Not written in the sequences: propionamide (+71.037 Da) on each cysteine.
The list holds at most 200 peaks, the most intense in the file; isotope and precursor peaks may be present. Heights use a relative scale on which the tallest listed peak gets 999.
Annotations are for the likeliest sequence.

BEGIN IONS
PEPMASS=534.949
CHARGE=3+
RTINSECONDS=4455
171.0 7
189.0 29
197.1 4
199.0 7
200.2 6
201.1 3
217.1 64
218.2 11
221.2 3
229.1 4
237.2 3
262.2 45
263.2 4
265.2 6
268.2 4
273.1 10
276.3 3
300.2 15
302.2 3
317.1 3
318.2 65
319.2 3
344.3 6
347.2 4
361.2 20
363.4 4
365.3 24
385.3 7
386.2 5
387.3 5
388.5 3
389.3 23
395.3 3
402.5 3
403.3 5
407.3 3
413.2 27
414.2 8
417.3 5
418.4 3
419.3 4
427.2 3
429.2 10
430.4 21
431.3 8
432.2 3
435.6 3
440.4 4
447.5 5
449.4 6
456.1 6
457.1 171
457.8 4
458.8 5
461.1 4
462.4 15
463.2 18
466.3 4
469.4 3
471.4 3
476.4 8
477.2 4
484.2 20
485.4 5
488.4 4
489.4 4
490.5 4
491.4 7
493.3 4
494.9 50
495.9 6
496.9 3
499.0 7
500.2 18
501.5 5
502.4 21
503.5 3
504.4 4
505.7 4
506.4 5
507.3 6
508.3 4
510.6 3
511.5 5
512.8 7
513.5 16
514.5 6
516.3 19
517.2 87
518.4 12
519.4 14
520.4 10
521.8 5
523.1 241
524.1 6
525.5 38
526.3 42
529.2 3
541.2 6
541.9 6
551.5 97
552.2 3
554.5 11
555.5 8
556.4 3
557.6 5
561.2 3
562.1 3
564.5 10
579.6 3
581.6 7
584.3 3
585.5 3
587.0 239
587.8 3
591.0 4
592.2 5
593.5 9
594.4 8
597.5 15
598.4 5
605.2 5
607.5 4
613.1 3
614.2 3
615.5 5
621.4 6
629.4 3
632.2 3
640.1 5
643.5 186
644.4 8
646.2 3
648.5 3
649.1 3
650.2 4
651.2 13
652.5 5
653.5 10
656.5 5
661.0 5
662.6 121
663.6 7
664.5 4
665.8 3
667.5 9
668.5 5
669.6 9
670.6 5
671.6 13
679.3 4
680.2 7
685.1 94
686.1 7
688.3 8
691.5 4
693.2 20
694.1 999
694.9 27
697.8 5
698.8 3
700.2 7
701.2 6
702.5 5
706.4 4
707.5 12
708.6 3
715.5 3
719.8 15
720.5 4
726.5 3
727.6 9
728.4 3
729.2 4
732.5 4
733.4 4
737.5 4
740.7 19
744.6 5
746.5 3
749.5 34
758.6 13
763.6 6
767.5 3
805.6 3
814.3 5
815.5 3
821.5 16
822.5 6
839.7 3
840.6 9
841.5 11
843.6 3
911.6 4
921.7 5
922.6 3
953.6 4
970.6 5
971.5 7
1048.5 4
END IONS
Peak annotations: y2+ 262.2; y7++ 430.4; y8++ 494.9; y9++ 551.5; y10++ 587.0; y11++ 643.5; y12++ 694.1; b2+ 217.1; b3+ 318.2; b5+ 502.4; y12-H2O++ 685.1; y12-H2O+++ 457.1; y13-H2O++ 749.5; b4-H2O+ 413.2; b5-H2O+ 484.2; b12-H2O++ 662.6; b4-H2O+ 13C 414.2; b5-H2O+ 13C 485.4; b5+ 13C 503.5
Hits: {"SETLALEINRVDDK": "confident"}
Chemical formula: C67H115N19O26; Intensity explained: 59%; Bonds covered: 7 of 13; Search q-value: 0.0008; From protein: Isoleucine--tRNA ligase (ileS, Q182V2); Position in protein: 1003-1016; Taxon: Clostridioides difficile

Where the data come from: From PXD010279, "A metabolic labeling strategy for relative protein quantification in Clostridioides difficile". The specimen is from Clostridioides difficile 630. Sample conditions: strain: 630Δerm; material: cells; extract: cytosolic protein fraction; medium: brain heart infusion (BHI) complex medium; time: late exponential phase; internal standard: 15N-labelled cells grown on 15N-CDCM. Digestion of the proteins employed trypsin. Instrument = LTQ Orbitrap Velos; fragmentation = CID. The fragment scans are low resolution (about ±0.5 m/z).